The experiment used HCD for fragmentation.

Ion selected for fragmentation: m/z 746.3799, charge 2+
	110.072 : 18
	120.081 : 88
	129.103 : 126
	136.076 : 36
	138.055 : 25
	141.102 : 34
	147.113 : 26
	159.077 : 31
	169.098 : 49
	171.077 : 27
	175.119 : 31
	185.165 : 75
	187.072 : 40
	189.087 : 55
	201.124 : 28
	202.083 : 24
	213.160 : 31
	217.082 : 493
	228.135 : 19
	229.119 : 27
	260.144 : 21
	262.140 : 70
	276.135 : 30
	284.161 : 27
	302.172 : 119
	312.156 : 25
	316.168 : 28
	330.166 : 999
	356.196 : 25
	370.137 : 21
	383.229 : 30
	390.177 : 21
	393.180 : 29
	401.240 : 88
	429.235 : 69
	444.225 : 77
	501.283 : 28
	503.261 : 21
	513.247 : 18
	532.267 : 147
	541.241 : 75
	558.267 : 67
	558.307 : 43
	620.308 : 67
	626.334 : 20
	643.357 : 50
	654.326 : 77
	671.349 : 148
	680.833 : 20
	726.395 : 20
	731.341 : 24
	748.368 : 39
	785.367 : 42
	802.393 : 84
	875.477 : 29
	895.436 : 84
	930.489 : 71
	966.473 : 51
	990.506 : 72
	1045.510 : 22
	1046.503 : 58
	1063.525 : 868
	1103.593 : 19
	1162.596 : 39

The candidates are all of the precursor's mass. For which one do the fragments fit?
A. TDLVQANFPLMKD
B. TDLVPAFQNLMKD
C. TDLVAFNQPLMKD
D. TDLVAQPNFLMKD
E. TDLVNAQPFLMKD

B, TDLVPAFQNLMKD. For the b and y ions, the match counts are 8 for A, 12 for B, 8 for C, 8 for D and 8 for E.

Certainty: 99%
Assigned peaks: {"imm. F": 120.08, "internal PA-CO": 141.10, "internal PA": 169.10, "internal LV-CO": 185.17, "a2": 189.09, "internal DL-CO": 201.12, "internal LV": 213.16, "b2": 217.08, "internal NL": 228.14, "internal DL": 229.12, "internal MK": 260.14, "y2": 262.14, "internal FQ": 276.14, "a3": 302.17, "b3-H2O": 312.16, "internal PAF": 316.17, "b3": 330.17, "internal QNL": 356.20, "internal FQN": 390.18, "y3": 393.18, "a4": 401.24, "b4": 429.24, "internal PAFQ": 444.23, "internal FQNL": 503.26, "y9++": 532.27, "internal PAFQN": 558.27, "y5": 620.31, "b12-NH3++": 671.35, "y6-NH3": 731.34, "y6": 748.37, "y7": 895.44, "y8": 966.47, "y9-H2O": 1045.51, "y9-NH3": 1046.50, "y9": 1063.53, "y10": 1162.60}